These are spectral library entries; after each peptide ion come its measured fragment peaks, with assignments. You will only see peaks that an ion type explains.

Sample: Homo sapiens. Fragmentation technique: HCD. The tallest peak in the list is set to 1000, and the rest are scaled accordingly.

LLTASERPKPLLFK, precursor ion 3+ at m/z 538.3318
120.081 / 33 = F immonium
129.102 / 79 = y(1)-H2O
130.086 / 47 = y(1)-NH3
145.097 / 69 = int(TA-CO)
147.113 / 76 = y(1)
173.092 / 47 = int(TA)
183.149 / 23 = int(PL-CO)
187.144 / 20 = int(LT-CO)
199.180 / 455 = a(2)
211.144 / 29 = int(PL)
215.139 / 26 = int(LT)
227.175 / 116 = b(2)
276.170 / 19 = y(2)-H2O
294.181 / 150 = y(2)
324.227 / 19 = int(PLL)
407.266 / 52 = y(3)
499.830 / 20 = y(8)++
532.328 / 39 = prec-H2O+++
607.866 / 102 = y(10)++
617.404 / 51 = y(5)
643.385 / 181 = y(11)++
684.904 / 68 = y(12)-H2O++
693.908 / 1000 = y(12)++
741.445 / 71 = y(13)-H2O++
750.450 / 223 = y(13)++
842.549 / 26 = y(7)
1065.640 / 37 = a(10)
1093.635 / 105 = b(10)
Conf.: confident

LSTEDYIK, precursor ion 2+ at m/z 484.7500
129.103 / 1000 = y(1)-H2O
130.087 / 346 = y(1)-NH3
136.076 / 217 = Y immonium
147.113 / 334 = y(1)
173.129 / 320 = a(2)
183.113 / 285 = b(2)-H2O
201.124 / 299 = b(2)
242.186 / 193 = y(2)-H2O
260.198 / 215 = y(2)
346.125 / 161 = int(TED)
423.261 / 94 = y(3)
509.192 / 46 = int(TEDY)
538.289 / 125 = y(4)
667.329 / 193 = y(5)
768.380 / 284 = y(6)
855.415 / 287 = y(7)
Conf.: confident

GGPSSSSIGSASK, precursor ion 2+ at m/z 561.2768
129.103 / 317 = y(1)-H2O
147.114 / 97 = y(1)
157.098 / 394 = int(PS-CO)
167.082 / 309 = int(PS-H2O)
185.093 / 365 = int(PS)
234.146 / 147 = y(2)
305.185 / 158 = y(3)
449.237 / 402 = y(5)
495.257 / 111 = y(11)-H2O++
504.256 / 372 = y(11)++
649.352 / 460 = y(7)
736.385 / 1000 = y(8)
823.418 / 940 = y(9)
910.448 / 564 = y(10)
Conf.: confident